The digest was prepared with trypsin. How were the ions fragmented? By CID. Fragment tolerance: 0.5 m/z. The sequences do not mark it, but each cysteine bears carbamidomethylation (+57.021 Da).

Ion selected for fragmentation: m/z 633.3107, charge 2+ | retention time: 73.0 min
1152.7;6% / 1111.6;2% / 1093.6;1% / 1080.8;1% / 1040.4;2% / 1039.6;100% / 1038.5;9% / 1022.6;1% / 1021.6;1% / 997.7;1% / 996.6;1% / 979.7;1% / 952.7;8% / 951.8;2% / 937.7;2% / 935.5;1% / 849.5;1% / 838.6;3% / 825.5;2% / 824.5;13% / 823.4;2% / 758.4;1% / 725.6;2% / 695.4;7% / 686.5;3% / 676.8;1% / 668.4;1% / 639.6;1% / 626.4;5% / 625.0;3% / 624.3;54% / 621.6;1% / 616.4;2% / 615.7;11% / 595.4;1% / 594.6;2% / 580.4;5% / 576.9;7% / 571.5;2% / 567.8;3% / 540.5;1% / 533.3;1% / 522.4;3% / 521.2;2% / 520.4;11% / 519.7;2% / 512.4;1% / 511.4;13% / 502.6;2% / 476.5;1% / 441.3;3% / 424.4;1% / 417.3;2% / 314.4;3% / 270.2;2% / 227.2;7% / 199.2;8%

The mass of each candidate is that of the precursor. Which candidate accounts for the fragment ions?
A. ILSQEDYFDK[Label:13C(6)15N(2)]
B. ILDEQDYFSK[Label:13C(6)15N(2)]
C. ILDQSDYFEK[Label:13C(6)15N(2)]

The answer is A. Matched b and y ions per candidate: 18 for A, 6 for B and 7 for C.

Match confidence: 0.99
Peak annotations: 199.2 a(2); 227.2 b(2); 314.4 b(3); 417.3 y(3); 511.4 y(8)-H2O++; 520.4 y(8)++; 576.9 y(9)++; 580.4 y(4); 624.3 p-H2O++; 686.5 b(6); 695.4 y(5); 824.5 y(6); 825.5 y(6) 13C; 849.5 b(7); 952.7 y(7); 1039.6 y(8); 1040.4 y(8) 13C; 1111.6 b(9); 1152.7 y(9)